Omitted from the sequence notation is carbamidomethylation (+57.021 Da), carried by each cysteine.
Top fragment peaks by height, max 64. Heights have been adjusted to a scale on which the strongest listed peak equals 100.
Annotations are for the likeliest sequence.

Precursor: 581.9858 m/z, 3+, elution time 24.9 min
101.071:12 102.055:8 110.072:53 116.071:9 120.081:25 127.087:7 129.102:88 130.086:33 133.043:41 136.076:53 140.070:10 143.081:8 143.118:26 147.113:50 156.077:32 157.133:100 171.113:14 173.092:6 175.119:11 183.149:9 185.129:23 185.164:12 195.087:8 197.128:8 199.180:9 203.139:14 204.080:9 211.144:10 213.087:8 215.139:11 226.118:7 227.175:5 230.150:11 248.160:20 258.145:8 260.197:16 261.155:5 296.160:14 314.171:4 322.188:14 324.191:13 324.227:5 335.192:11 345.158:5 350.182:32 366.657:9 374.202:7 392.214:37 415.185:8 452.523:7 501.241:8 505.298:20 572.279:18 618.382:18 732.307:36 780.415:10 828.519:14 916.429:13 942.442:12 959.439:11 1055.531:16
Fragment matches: 147.11: y1 +K; 248.16: y2 +T; 335.19: y3 +S; 392.21: y4 +G; 505.30: y5 +I; 618.38: y6 +L; 828.52: y8 +PL; 780.42: y14 2+; 185.13: b2 +AL; 345.16: b3 +C; 916.43: b8; 129.10: y1-H2O; 130.09: y1-NH3; 230.15: y2-H2O; 116.07: y2-NH3 2+; 374.20: y4-H2O; 157.13: a2; 258.15: internal-IGS; 324.23: internal-PLL; 501.24: internal-TRQD; 101.07: imm. Q; 133.04: imm. C(cam)
Likeliest peptide: ALCATRQDPLLIGSTK
Chance of being right: 0.99
Theoretical neutral mass: 1742.9349 Da; Precursor error: +0.4 ppm; Organism: Equus caballus; Precursor neutral mass: 1742.936 Da; Stretches of unproven order: A1-L2, A4-D8, P9-L10

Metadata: This one is from Equus caballus. Recorded for this sample: material: synovial fluid; extract: ProteoMiner depleted. The peptides come from proteins digested with trypsin. These spectra were measured on Q Exactive.